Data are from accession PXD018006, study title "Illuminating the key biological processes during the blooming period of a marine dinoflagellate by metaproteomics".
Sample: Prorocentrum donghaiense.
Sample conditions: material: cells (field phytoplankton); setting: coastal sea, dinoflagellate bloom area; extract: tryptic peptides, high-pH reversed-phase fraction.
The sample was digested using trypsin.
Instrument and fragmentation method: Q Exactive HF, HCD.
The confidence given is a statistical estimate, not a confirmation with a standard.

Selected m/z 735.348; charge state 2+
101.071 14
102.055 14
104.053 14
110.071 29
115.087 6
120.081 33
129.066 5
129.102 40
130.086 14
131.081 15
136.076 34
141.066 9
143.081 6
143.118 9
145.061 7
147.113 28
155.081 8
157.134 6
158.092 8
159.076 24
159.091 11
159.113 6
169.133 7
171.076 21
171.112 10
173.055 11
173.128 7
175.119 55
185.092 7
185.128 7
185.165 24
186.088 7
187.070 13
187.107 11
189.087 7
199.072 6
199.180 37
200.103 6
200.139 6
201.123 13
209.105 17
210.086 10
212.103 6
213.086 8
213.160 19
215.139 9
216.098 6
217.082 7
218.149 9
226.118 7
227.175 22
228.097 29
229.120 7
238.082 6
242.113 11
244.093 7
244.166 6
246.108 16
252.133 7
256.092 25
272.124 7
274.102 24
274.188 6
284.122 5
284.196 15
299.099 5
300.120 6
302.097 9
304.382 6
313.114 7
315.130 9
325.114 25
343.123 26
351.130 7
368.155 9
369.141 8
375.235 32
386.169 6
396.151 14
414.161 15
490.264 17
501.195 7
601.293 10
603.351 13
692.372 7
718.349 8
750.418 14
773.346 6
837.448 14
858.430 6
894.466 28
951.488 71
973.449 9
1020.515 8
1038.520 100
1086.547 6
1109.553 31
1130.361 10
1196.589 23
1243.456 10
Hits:
- DGTSASGGSFLDTVR, very strong
Modified residues: none
Chemical formula: C60H96N18O25
Bonds covered: 13 of 14
Fragment annotation:
F immonium	120.081
a2	145.061
y1-NH3	158.092
b2	173.055
y1	175.119
internal-ASG	216.098
a3	246.108
b3-H2O	256.092
b3	274.102
y2	274.188
b4-H2O	343.123
y3	375.235
b5-H2O	414.161
y4	490.264
b6-H2O	501.195
y5	603.351
y6	750.418
y7	837.448
y8	894.466
y9	951.488
y10-H2O	1020.515
y10	1038.520
y11	1109.553
y12	1196.589